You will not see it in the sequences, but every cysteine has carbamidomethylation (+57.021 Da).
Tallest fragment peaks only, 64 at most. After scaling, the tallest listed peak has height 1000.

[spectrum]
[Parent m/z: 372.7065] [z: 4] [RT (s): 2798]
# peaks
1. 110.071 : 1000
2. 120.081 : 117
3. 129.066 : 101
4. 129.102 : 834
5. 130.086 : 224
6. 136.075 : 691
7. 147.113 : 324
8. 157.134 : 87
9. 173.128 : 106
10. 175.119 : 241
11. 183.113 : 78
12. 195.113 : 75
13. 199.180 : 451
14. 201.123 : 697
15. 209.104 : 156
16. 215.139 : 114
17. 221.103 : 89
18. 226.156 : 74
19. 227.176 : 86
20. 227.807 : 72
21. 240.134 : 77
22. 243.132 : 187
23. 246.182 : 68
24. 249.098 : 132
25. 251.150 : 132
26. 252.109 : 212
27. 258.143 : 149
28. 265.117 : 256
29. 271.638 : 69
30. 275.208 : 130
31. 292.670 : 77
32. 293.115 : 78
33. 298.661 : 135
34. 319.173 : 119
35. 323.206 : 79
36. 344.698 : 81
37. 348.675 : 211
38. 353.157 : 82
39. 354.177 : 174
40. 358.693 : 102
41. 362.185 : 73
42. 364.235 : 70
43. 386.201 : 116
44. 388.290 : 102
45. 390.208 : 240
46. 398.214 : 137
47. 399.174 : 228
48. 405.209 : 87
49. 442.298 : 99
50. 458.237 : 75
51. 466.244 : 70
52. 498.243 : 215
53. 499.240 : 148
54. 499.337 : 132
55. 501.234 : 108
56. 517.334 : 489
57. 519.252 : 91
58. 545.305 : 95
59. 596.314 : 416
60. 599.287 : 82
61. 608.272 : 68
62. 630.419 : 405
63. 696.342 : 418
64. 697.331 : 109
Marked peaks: 147.113: y1, 353.157: b3, 466.244: b4, 358.693: b6++, 129.102: y1-H2O, 130.086: y1-NH3, 258.143: y2-NH3, 386.201: y3-NH3, 110.071: imm. H
Sequence: SQHLLHLQQQQK, 90%
PTMs: none
Molecular formula: C64H106N22O19
Theoretical neutral mass: 1486.8005 Da
Species: Mus musculus
Stretches of unproven order: S1-H3, L5-H6, L7-Q11

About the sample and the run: Source species: Mus musculus. The protein sample was treated with trypsin for digestion. Fragmentation was carried out by HCD, with Orbitrap Exploris 480 as the instrument.